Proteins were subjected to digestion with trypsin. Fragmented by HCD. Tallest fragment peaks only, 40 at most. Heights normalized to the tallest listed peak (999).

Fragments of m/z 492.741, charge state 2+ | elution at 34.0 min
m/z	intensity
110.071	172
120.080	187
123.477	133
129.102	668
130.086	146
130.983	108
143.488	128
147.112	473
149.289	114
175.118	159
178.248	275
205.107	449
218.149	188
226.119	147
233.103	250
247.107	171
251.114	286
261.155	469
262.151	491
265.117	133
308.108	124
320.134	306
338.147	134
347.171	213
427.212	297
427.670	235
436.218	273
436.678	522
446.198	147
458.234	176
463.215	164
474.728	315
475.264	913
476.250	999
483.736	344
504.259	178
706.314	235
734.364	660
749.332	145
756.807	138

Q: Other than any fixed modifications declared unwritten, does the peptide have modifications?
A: Yes, namely acetylation on the N-terminus.

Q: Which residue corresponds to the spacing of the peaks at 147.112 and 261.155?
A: Measured gap 114.043 versus residue mass 114.043: a match to asparagine (N).

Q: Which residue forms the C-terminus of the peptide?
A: Residue: lysine (K).

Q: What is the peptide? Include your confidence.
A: [Acetyl]-AHSIASDNK
Confidence in the match: 85%
Close rivals: anything else 15%

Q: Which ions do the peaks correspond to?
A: 110.071 is immonium H, 129.102 is y1-18, 130.086 is y1-17, 147.112 is y1, 226.119 is b4(2+), 233.103 is b2-18, 251.114 is b2, 261.155 is y2, 320.134 is b3-18, 338.147 is b3, 427.212 is y8-18(2+), 436.218 is y8(2+), 463.215 is y4, 483.736 is parent-18(2+), 504.259 is b5-18, 706.314 is b7-18, 734.364 is y7

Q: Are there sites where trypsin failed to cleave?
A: Missed cleavages: none.

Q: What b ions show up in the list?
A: b2, b3 and b4.

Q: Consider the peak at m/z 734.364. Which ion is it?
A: m/z 734.364: y7, the last 7 residues (SIASDNK), charge 1+.